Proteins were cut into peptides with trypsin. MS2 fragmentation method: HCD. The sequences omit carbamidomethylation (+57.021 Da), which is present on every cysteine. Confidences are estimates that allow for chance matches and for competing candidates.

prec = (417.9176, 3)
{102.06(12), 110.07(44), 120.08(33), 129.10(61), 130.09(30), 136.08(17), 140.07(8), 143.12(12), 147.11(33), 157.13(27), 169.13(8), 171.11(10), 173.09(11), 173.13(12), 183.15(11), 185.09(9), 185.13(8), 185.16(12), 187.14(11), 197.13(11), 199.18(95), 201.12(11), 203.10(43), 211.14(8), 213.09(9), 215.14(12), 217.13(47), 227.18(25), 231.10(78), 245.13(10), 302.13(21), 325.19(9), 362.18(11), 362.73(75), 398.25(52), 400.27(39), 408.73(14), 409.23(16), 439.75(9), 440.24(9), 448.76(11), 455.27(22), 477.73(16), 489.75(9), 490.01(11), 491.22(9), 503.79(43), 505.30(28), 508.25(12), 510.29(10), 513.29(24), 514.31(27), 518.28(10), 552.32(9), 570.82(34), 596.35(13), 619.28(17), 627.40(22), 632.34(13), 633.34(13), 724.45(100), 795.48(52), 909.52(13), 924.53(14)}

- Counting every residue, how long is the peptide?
  11 residues long.

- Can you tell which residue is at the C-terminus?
  K = lysine.

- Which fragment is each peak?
  147.11 -> y1 +K, 400.27 -> y3 +PR, 514.31 -> y4 +N, 627.40 -> y5 +L, 724.45 -> y6 +P, 362.73 -> y6(2+), 795.48 -> y7 +A, 398.25 -> y7(2+), 924.53 -> y8 +E, 513.29 -> y9(2+) +T, 227.18 -> b2 +LL, 129.10 -> y1-H2O, 130.09 -> y1-NH3, 510.29 -> b5-H2O, 199.18 -> a2, 302.13 -> int TEA, 325.19 -> int PLN, 102.06 -> imm. E

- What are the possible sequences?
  {"LLTEAPLNPRK": "99%"}

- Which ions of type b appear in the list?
  b2.